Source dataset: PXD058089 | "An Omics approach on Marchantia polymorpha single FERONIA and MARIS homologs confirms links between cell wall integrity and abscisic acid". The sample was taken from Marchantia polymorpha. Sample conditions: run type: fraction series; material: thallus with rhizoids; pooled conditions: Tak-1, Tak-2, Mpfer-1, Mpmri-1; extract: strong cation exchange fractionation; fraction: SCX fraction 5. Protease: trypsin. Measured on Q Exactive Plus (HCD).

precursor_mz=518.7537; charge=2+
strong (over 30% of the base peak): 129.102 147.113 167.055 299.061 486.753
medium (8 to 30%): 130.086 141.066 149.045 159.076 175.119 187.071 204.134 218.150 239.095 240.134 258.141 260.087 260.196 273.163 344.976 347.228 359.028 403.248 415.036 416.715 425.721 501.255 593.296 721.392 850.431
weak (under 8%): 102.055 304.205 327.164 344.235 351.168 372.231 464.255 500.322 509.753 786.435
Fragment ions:
* 147.113 = y1 +K
* 204.134 = y2 +G
* 351.168 = y3 +M[Oxidation]
* 464.255 = y4 +L
* 593.296 = y5 +E
* 721.392 = y6 +K
* 850.431 = y7 +E
* 425.721 = y7^2+
* 187.071 = b2 +GE
* 129.102 = y1-H2O
* 130.086 = y1-NH3
* 786.435 = y7-CH4SO
* 416.715 = y7-H2O^2+
* 159.076 = a2
* 486.753 = precursor-CH4SO^2+
* 102.055 = imm. E
Suggested sequence: GEEKELM[Oxidation]GK
Match confidence: 99%
Modified residues: oxidation on M7 | Elemental formula: C42H73N11O17S | Precursor error: +2.1 ppm | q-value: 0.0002 | Order not shown by the fragments: G1-E2